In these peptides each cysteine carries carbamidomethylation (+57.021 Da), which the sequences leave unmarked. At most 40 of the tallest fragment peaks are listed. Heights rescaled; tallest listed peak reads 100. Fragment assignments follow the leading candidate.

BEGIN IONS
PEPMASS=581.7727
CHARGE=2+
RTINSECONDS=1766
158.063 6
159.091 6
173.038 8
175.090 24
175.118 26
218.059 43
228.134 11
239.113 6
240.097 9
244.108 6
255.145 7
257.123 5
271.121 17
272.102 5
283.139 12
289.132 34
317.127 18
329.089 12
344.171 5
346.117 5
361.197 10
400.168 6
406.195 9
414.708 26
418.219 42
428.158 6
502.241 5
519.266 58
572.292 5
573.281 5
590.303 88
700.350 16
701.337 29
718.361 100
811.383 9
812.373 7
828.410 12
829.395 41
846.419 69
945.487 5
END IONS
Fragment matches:
175.118 → y1
361.197 → y2
418.219 → y3
519.266 → y4
590.303 → y5
718.361 → y6
846.419 → y7
945.487 → y8
218.059 → b2
317.127 → b3
344.171 → y2-NH3
502.241 → y4-NH3
572.292 → y5-H2O
573.281 → y5-NH3
700.350 → y6-H2O
701.337 → y6-NH3
828.410 → y7-H2O
829.395 → y7-NH3
414.708 → y7-H2O^2
428.158 → b4-NH3
289.132 → a3
228.134 → int VQ
244.108 → int GW
257.123 → int QQ
159.091 → imm W
Top candidate: GCVQQATGWR
Confidence: firm, 99%
Calculated monoisotopic mass: 1161.5349 Da
Intensity explained: 83%
Bond coverage: 8 of 9
Source protein: RNA-binding protein 6 (RBM6, P78332)
Location: 1056-1065
Measured neutral mass: 1161.531 Da

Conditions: Sample: Homo sapiens. Frag. method: HCD.